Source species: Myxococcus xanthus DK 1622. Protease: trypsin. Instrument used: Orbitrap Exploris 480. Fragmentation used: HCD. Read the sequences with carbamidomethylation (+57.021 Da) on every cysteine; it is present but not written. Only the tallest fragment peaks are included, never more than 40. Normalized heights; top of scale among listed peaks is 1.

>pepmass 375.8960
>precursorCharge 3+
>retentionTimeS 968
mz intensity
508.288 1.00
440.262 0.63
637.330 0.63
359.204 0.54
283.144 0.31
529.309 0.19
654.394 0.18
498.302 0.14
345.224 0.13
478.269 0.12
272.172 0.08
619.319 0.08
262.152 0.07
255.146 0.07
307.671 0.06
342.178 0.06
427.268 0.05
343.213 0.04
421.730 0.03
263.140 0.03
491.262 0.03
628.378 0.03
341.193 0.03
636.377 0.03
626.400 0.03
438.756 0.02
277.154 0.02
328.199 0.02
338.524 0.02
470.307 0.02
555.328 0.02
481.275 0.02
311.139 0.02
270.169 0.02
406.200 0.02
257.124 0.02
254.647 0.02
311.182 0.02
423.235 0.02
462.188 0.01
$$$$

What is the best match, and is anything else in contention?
{"KLNAAVGIPSR": 0.99}

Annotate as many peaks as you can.
m/z 257.124: int(NAA)
m/z 262.152: y2
m/z 341.193: y3-H2O
m/z 342.178: y3-NH3
m/z 359.204: y3
m/z 427.268: b4
m/z 470.307: a5
m/z 481.275: b5-NH3
m/z 498.302: b5
m/z 529.309: y5
m/z 626.400: a7
m/z 628.378: y6
m/z 636.377: b7-H2O
m/z 654.394: b7

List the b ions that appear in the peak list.
b4, b5 and b7.

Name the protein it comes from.
Alcohol dehydrogenase, iron-containing (MXAN_5629, Q1D0Q5), residues 340 to 350.

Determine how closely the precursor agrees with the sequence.
The m/z should be 375.8961 in theory, so the error is -0.4 ppm.

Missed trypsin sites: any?
The enzyme failed to cut after K1, giving a count of 1.